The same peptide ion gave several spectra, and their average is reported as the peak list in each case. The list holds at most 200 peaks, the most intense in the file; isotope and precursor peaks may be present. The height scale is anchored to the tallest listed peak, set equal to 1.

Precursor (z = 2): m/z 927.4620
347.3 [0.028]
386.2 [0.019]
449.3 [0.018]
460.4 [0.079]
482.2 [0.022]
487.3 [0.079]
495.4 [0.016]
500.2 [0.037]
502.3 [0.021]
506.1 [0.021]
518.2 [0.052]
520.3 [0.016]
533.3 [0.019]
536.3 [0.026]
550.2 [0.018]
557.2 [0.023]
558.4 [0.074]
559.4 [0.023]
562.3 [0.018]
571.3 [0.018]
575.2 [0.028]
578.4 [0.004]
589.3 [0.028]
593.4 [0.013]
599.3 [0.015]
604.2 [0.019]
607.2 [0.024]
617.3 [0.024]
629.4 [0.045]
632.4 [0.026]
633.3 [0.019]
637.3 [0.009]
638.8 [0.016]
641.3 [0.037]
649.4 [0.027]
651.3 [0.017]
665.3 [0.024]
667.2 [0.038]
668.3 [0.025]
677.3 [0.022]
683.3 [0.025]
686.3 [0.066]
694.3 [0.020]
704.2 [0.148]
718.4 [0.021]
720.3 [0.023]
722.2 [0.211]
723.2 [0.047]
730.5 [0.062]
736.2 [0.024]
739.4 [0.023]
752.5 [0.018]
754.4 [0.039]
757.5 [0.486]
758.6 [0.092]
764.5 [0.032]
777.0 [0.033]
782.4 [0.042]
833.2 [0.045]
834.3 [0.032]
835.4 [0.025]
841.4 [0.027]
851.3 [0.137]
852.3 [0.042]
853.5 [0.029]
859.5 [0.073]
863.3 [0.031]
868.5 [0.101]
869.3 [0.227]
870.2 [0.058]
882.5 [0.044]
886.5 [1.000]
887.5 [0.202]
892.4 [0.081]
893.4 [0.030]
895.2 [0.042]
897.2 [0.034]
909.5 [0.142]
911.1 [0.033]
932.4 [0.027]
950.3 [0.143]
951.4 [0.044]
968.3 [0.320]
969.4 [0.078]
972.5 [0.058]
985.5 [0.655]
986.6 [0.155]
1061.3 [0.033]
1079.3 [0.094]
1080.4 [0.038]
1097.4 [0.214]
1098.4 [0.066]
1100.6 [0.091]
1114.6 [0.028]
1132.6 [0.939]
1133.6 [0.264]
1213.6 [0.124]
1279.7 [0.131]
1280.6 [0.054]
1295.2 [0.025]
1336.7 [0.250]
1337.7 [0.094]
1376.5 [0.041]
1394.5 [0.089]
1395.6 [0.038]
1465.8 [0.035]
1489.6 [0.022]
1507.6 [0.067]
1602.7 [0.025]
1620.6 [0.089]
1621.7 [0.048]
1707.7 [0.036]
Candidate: ADDSEGFFVEPTVLLSK, 0.99
Mods: none | Formula: C84H128N18O29 | Calculated monoisotopic mass: 1852.9095 Da | Protein: Probable delta-1-pyrroline-5-carboxylate dehydrogenase (SPBC24C6.04, O74766) | Residues: 406-422 | Order not fixed by the main ion series: P11-V13
Annotated peaks: 886.5 is y8, 1132.6 is y10, 985.5 is y9, 757.5 is y7, 968.3 is b9, 1133.6 is y10 isotope, 1336.7 is y12, 869.3 is b8, 1097.4 is b10, 722.2 is b7, 887.5 is y8 isotope, 986.6 is y9 isotope, 704.2 is b7-18, 950.3 is b9-18, 851.3 is b8-18, 1279.7 is y11, 868.5 is y8-18, 1337.7 is y12 isotope, 1079.3 is b10-18, 758.6 is y7 isotope, 1394.5 is b13, 1620.6 is b15, 892.4 is y16(2+), 460.4 is y4, 969.4 is b9 isotope, 1507.6 is b14, 1098.4 is b10 isotope, 870.2 is b8 isotope, 1280.6 is y11 isotope, 518.2 is b5, 1621.7 is b15 isotope, 723.2 is b7 isotope, 951.4 is b9-18 isotope, 852.3 is b8-18 isotope, 1376.5 is b13-18, 1395.6 is b13 isotope, 1080.4 is b10-18 isotope, 500.2 is b5-18, 1707.7 is b16, 1465.8 is y13, 777.0 is y14(2+), 575.2 is b6, 347.3 is y3, 1114.6 is y10-18, 1602.7 is b15-18, 557.2 is b6-18, 739.4 is y7-18, 1489.6 is b14-18, 694.3 is a7

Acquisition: Taxonomy: Schizosaccharomyces pombe. Note that fragmentation was by CID. Fragment masses are of low resolution, good to about 0.5 m/z.